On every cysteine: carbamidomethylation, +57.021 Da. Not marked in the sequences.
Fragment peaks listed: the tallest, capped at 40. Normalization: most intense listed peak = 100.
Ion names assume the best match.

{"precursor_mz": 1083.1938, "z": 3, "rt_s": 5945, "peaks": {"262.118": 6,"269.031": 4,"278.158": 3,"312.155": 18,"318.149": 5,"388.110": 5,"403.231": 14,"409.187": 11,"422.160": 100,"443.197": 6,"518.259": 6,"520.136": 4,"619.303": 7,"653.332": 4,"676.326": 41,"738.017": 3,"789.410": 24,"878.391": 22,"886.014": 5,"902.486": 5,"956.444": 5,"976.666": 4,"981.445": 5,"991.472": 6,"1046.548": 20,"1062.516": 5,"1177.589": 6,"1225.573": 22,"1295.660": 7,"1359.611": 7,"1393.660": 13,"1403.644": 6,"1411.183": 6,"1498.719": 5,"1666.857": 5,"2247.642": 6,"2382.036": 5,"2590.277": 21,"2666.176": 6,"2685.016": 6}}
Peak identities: 403.231 -> y_4, 518.259 -> y_5 +D, 619.303 -> y_6 +T, 676.326 -> y_7 +G, 789.410 -> y_8 +I, 902.486 -> y_9 +L, 1046.548 -> y_11 +GS, 1177.589 -> y_12 +M, 1393.660 -> y_14 +SE, 262.118 -> b_2 +FN, 409.187 -> b_3 +F, 956.444 -> b_8, 1411.183 -> y_27-H2O^2+, 312.155 -> internal PDV, 318.149 -> internal MVS, 443.197 -> internal PDVM, 653.332 -> internal PIPDVM
Suggested sequence: FNFLYGDVFPIPDVMVSEMGSLIGTDGQAK, strong
Modified residues: none | Calculated monoisotopic mass: 3246.5617 Da | Protein match: Tryptophan--tRNA ligase (trpS, A0A0B7GX31) | Observed mass: 3246.560 Da | Order taken from the database: F1-N2, L4-V8, F9-V16, S17-E18, G20-S21, G27-K30

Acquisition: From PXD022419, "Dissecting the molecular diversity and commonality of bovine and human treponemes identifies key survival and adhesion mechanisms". Experimental condition: organism: Treponema phagedenis; material: cell pellet. The enzyme used for digestion was trypsin. Data acquired on Q Exactive.